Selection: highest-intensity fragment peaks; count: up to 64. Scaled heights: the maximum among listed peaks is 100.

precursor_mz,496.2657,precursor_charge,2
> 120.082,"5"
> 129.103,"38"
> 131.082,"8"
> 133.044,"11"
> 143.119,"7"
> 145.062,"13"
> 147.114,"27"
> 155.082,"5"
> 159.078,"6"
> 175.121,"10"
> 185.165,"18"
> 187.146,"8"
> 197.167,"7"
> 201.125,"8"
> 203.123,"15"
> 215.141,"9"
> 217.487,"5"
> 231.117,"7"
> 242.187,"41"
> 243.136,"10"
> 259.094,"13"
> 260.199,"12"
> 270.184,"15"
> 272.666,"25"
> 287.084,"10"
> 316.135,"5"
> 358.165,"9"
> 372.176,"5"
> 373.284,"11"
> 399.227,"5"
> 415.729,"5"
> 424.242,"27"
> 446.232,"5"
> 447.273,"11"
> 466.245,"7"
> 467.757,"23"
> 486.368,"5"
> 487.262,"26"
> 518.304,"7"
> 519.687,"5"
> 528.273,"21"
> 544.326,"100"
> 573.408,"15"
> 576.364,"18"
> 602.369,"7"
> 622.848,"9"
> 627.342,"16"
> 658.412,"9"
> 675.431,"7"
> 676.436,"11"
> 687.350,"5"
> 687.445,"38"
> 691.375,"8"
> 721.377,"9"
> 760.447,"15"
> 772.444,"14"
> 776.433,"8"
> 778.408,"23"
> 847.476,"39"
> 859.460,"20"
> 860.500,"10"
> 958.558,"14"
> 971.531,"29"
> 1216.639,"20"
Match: GSC(+57.02)NSLLLK, almost certain, 99%
Modified residues: carbamidomethylation on C3 | Bonds covered: 7 of 8 | Protein: phosphopyruvate hydratase (A0A0B6VRV3) | Location: 341-349 | Neutral mass: 990.517 Da
Interpreted peaks:
129.103 y1-H2O
133.044 Imm-C(cam)
145.062 b2
147.114 y1
242.187 y2-H2O
260.199 y2
287.084 b3-H2O
373.284 y3
415.729 y7-NH3^2+
424.242 y7^2+
467.757 y8^2+
486.368 y4
487.262 parent-H2O^2+
687.445 y6
847.476 y7

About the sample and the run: The sample originates from Diplonema papillatum. The study examines the composition of the mitochondrial pyruvate dehydrogenase complex in the marine diplonemid Paradiplonema papillatum, where the usual E1 subunit is replaced by a prokaryote-derived aceE protein. Whole cells, cytosol and purified mitochondria were each analysed label-free in four biological replicates with two technical replicates, to assess protein abundance and mitochondrial enrichment. Experimental condition: strain: ATCC 50162; material: cells; medium: ocean salt medium with 1% horse serum and 0.04% yeast extract; time: late exponential phase. Enzyme: trypsin. Instrument for these spectra: LTQ Orbitrap Elite. Processing: isotope clusters collapsed and converted to charge 1; other peaks left as measured.